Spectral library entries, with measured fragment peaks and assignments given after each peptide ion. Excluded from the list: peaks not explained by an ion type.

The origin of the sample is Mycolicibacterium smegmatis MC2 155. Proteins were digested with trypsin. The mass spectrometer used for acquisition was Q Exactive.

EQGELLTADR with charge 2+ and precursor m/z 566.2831
-----
	84.045 50% = E-H2O immonium
	86.097 100% = L/I immonium
	101.072 12% = Q immonium
	102.056 27% = a1
	112.087 13% = R-NH3 immonium
	158.092 19% = y1-NH3
	175.119 77% = y1
	240.098 15% = b2-H2O
	297.120 9% = b3-H2O
	462.231 17% = y4
	575.314 17% = y5
	688.399 14% = y6
	874.463 14% = y8
-----
Conf.: strong

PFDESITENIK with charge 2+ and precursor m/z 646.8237
-----
	102.055 20% = E immonium
	120.081 68% = F immonium
	129.103 56% = y1-H2O
	130.087 28% = y1-NH3
	147.113 41% = y1
	217.134 100% = a2
	245.130 28% = b2
	260.197 13% = y2
	345.140 20% = internal TEN
	360.155 32% = b3
	374.242 19% = y3
	503.284 11% = y4
	604.331 22% = y5
	804.453 15% = y7
	1048.516 29% = y9
	1195.589 16% = y10
-----
Conf.: very strong